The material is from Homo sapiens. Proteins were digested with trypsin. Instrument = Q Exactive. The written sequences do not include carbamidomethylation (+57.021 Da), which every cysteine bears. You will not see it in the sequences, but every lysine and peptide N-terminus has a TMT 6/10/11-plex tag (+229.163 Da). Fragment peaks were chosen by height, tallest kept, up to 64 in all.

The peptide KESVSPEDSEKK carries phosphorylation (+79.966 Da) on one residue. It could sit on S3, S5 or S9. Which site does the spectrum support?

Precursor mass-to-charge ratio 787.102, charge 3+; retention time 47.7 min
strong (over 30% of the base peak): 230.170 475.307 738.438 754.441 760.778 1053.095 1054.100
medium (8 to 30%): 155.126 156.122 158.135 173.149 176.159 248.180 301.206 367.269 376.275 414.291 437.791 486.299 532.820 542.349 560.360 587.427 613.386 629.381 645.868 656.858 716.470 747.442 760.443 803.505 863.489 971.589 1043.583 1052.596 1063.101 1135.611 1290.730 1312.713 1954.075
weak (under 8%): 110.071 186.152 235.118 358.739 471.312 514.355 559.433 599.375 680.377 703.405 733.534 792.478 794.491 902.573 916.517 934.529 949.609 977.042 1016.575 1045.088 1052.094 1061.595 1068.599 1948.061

With the modification at S5, the peptide reads KESVS[+79.9663]PEDSEKK. Ion evidence (b3 at 803.505 and b4 at 902.573) fits S5, not S3. On the basis of y4++ at 475.307, y7++ at 645.868 and y7 at 1290.730, the site that fits is S5, not S9.

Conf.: 0.99
Fragment ions: 230.170 -> whole tag, 358.739 -> b2++, 367.269 -> y2++, 376.275 -> y1, 475.307 -> y4++, 486.299 -> b5-H3PO4++, 532.820 -> y5++, 559.433 -> a1, 587.427 -> b1, 645.868 -> y7++, 656.858 -> b8-H3PO4++, 680.377 -> y8-H3PO4++, 716.470 -> b2, 733.534 -> y2, 754.441 -> prec-H3PO4+++, 803.505 -> b3, 902.573 -> b4, 949.609 -> y4, 971.589 -> b5-H3PO4, 1290.730 -> y7, 1312.713 -> b8-H3PO4